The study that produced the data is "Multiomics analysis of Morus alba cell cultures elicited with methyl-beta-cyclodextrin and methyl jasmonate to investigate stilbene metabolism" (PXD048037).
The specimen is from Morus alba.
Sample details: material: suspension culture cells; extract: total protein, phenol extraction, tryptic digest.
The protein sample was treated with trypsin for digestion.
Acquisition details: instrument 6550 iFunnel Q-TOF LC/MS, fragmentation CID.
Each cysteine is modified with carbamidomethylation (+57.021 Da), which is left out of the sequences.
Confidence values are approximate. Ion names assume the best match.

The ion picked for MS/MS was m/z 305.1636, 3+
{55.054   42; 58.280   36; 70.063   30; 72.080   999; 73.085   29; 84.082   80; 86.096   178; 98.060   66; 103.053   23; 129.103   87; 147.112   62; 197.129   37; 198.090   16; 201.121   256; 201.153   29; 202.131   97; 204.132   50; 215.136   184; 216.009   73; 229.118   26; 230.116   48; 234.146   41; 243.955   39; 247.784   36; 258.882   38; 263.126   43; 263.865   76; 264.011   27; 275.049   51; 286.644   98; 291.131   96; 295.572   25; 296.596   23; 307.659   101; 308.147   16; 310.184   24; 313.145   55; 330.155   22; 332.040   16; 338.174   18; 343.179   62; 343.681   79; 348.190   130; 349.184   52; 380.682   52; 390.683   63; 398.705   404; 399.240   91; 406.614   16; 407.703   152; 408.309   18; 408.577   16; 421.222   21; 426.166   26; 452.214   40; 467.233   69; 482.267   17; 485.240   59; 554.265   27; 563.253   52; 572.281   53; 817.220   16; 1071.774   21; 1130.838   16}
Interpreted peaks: y(1) +K (147.112), y(2) +S (234.146), y(3) +N (348.190), y(4) +H (485.240), y(5) +S (572.281), y(5)^2 (286.644), y(6)^2 +L (343.179), y(7)^2 +E (407.703), b(2) +VE (229.118), y(1)-H2O (129.103), y(4)-H2O (467.233), y(5)-H2O (554.265), y(7)-H2O^2 (398.705), a(2) (201.121), immonium V (72.080), immonium K-NH3 (84.082), immonium L/I (86.096)
Sequence: VELSHNSK (very high, 99%)
Modifications: none
Molecular formula: C38H64N12O14
Precursor mass error: +2.7 ppm
Explained intensity: 57%
Protein: Serine/arginine-rich splicing factor 7 (L484_027802, W9RD44)
Measured neutral mass: 912.469 Da